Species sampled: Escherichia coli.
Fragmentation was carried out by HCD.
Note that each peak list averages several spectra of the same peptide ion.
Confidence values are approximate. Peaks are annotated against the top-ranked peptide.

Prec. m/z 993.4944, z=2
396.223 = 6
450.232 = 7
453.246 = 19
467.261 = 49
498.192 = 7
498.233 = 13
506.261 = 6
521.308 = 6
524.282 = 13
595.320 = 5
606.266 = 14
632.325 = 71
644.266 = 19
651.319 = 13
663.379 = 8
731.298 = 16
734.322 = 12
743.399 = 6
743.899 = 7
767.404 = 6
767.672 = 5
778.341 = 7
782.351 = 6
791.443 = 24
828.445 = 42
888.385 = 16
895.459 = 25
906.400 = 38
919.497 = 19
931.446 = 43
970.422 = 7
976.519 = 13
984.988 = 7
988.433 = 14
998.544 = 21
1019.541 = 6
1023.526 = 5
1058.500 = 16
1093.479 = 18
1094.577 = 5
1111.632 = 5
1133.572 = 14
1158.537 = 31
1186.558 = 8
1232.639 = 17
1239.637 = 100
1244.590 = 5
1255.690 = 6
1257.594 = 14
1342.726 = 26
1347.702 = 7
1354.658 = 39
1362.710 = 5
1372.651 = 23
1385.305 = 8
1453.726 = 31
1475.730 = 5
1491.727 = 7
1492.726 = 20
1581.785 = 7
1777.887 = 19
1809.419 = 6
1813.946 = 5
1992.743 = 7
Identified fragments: 632.325 -> y6+ | 644.266 -> b5+ | 731.298 -> b6+ | 828.445 -> y8+ | 970.422 -> b9-H2O+ | 984.988 -> parent-NH3++ | 988.433 -> b9+ | 998.544 -> y10+ | 1111.632 -> y11+ | 1158.537 -> b11+ | 1255.690 -> y13+ | 1342.726 -> y14+ | 1354.658 -> b13+
Top hit: DIDYHSGSIGLPVPSTEAK
Certainty: 0.90
Modifications: none
Chemical formula: C87H136N22O31
Backbone bonds with an ion: 6 of 18
Species: Escherichia coli